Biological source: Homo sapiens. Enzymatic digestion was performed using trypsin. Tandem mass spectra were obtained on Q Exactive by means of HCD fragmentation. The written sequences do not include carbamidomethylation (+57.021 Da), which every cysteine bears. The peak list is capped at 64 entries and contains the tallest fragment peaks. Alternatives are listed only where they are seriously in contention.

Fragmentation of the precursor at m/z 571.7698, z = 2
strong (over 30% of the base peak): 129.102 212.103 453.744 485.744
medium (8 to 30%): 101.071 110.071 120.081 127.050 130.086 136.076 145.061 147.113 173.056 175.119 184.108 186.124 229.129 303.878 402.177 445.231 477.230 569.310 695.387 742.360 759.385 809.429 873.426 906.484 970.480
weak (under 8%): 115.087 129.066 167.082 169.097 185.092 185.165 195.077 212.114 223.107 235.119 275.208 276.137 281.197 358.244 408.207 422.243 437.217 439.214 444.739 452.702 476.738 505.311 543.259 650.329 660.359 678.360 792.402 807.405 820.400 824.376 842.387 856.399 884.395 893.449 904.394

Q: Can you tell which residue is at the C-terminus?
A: Lysine, i.e. K.

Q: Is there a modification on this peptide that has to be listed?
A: Yes. Modification(s): oxidation to kynurenine on W5 and oxidation on M7.

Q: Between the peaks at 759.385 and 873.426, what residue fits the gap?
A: The two peaks differ by 114.041; this matches asparagine (N), residue mass 114.043.

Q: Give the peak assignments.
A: 147.113: y1 | 275.208: y2 | 422.243: y3 | 569.310: y4 | 759.385: y5 | 873.426: y6 | 437.217: y6++ | 970.480: y7 | 485.744: y7++ | 543.259: y8++ | 173.056: b2 | 129.102: y1-H2O | 130.086: y1-NH3 | 358.244: y3-CH4SO | 505.311: y4-CH4SO | 695.387: y5-CH4SO | 742.360: y5-NH3 | 809.429: y6-CH4SO | 856.399: y6-NH3 | 906.484: y7-CH4SO | 453.744: y7-CH4SO++ | 477.230: y7-NH3++ | 145.061: a2 | 184.108: int(PN-CO) | 212.103: int(PN) | 276.137: int(M(+15.99)K) | 402.177: int(PNW(+3.99)) | 824.376: int(PNW(+3.99)FM(+15.99)K) | 120.081: immonium F

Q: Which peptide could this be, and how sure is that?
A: GDPNW(+3.99)FM(+15.99)KK
Confidence in the match: highly likely

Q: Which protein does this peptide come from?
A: Transgelin (TAGLN, Q01995), residues 147 to 155.

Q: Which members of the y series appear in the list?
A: y1, y2, y3, y4, y5, y6, y7 and y8.